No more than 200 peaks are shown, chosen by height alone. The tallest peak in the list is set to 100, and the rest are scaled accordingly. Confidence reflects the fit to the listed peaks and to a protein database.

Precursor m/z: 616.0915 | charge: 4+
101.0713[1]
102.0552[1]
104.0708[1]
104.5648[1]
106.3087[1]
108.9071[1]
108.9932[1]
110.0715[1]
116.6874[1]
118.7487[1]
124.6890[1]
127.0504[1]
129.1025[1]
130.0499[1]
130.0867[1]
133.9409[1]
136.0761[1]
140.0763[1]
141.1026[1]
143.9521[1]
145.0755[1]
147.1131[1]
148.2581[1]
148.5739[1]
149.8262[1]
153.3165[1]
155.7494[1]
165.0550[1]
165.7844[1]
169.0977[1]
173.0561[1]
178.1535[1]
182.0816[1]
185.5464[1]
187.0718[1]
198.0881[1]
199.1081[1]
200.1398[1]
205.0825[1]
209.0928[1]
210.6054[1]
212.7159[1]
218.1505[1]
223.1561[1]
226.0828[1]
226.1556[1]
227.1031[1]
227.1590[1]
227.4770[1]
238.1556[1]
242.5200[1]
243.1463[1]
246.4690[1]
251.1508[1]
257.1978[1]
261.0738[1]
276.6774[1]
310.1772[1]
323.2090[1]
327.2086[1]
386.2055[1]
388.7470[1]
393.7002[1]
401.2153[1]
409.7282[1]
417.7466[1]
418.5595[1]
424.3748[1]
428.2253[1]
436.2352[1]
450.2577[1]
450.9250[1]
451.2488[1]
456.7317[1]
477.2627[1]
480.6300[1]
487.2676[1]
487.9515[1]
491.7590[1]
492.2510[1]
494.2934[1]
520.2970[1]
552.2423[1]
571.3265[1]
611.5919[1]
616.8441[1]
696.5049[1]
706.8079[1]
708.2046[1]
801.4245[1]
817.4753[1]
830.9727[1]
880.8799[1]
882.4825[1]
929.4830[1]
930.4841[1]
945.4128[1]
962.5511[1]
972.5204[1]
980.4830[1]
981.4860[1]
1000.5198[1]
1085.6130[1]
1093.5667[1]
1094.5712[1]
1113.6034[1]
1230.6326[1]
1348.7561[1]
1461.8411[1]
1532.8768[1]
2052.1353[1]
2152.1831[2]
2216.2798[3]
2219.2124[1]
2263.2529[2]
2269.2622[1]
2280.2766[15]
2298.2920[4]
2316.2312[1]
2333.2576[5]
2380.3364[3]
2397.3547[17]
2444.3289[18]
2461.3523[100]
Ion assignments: 101.0713 (Imm-Q), 102.0552 (Imm-E), 110.0715 (Imm-H), 136.0761 (Imm-Y), 182.0816 (y1+), 243.1463 (b2+), 310.1772 (y2+), 401.2153 (b7++), 450.2577 (y11+++), 456.7317 (b8-NH3++), 487.9515 (y12+++), 491.7590 (b9-H2O++), 492.2510 (b9-NH3++), 611.5919 (p-H2O++++), 801.4245 (b7+), 830.9727 (y14++), 929.4830 (b8+), 930.4841 (b8+ 13C), 972.5204 (a9+), 1000.5198 (b9+), 1085.6130 (a10+), 1113.6034 (b10+), 1348.7561 (y11+), 1461.8411 (y12+), 1532.8768 (y13+), 2152.1831 (b19+), 2216.2798 (b20-CH4SO+), 2219.2124 (y19+), 2263.2529 (b20-NH3+), 2269.2622 (y20-CH4SO+), 2280.2766 (b20+), 2316.2312 (y20-NH3+), 2333.2576 (y20+), 2461.3523 (p+)
Peptide: KNTRETAQAIKGM[+15.9949]HIRKATKY
Confidence: probable
Precursor mass error: -0.6 ppm
Share of listed intensity explained: 72%
Cleavages seen: 8 of 20
Taxon: Homo sapiens
Observed mass: 2460.337 Da

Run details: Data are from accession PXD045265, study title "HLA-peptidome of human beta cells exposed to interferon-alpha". Species of origin: Homo sapiens. The spectra come from peptides that were not subjected to protease digestion. The instrument in this experiment was Q Exactive HF.